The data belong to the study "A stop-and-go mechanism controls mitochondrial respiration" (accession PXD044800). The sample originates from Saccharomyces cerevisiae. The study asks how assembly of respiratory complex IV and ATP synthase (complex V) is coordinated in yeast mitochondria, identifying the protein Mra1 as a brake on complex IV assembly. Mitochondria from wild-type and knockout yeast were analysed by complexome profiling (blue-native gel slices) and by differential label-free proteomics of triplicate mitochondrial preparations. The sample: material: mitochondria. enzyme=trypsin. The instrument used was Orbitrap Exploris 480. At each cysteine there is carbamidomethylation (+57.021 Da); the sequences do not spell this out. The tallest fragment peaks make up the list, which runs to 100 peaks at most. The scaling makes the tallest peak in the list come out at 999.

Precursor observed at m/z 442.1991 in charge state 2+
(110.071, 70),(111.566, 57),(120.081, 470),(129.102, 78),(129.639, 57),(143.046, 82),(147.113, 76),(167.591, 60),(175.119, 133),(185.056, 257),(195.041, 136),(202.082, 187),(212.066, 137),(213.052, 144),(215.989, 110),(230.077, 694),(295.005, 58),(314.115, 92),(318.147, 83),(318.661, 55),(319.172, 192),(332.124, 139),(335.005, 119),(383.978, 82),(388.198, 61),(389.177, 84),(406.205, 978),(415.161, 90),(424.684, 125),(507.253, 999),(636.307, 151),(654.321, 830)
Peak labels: 175.119 -> y1 +R, 319.172 -> y3 +GS, 406.205 -> y4 +S, 507.253 -> y5 +T, 654.321 -> y6 +F, 230.077 -> b2 +DN, 388.198 -> y4-H2O, 389.177 -> y4-NH3, 636.307 -> y6-H2O, 318.661 -> y6-H2O 2+, 212.066 -> b2-H2O, 213.052 -> b2-NH3, 202.082 -> a2, 120.081 -> immonium F
Plausible peptides:
* DNFTSGSR (99%)
Formula: C35H54N12O15
Calculated monoisotopic mass: 882.3832 Da
Error: +0.6 ppm
Explained intensity: 74%
Protein: Iron-sulfur clusters transporter ATM1, mitochondrial (ATM1, P40416)
Location: 617-624
Order not fixed by the main ion series: D1-N2, G6-S7